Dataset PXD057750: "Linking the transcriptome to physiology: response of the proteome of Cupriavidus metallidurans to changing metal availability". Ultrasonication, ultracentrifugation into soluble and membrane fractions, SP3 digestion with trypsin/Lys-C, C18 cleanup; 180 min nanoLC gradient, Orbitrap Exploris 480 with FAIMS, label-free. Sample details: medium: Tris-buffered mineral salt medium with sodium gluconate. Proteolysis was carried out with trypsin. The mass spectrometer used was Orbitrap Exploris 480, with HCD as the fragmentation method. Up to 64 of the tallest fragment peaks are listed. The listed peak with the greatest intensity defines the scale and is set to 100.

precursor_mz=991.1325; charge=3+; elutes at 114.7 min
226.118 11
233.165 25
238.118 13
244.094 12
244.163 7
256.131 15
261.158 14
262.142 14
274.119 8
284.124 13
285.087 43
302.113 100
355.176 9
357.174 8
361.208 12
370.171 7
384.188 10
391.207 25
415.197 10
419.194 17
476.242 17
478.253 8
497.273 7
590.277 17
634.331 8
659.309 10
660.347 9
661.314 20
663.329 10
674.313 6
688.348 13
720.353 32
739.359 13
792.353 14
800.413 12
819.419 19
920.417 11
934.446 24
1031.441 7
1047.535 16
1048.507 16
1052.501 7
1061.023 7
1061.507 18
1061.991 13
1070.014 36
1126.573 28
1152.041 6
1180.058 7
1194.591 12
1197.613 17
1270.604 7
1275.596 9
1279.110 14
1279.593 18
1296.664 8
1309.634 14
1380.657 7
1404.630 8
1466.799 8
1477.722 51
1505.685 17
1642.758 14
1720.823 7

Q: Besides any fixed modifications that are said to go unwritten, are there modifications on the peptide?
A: No, there is none to report.

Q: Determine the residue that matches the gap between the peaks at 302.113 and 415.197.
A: Subtraction gives 113.084, which matches the residue mass of leucine or isoleucine (L/I) (113.084).

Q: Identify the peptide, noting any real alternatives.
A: WDLPTGYPATNLHTENLQQMANDVDK
Estimated confidence: 0.99

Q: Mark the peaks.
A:
262.14	y2
361.21	y3
476.24	y4
590.28	y5
661.31	y6
792.35	y7
920.42	y8
1275.60	y11
1404.63	y12
1505.69	y13
1642.76	y14
1070.01	y19(2+)
1180.06	y21(2+)
1279.11	y23(2+)
302.11	b2
415.20	b3
1031.44	y9-NH3
1061.02	y19-H2O(2+)
1061.51	y19-NH3(2+)
1270.60	y23-NH3(2+)
274.12	a2
238.12	internal-PTG-H2O
256.13	internal-PTG
357.17	internal-ENL
384.19	internal-PATN
419.19	internal-PTGY
497.27	internal-PATNL
634.33	internal-PATNLH
Likely co-fragmented peptide: LFGGEPANFLDVGGGATTEK, charge 2, m/z 990.49; its peaks: b2 261.16, y4 478.25, y7 663.33, y8 720.35, y9 819.42, y10 934.45, y11 1047.54, y12 1194.59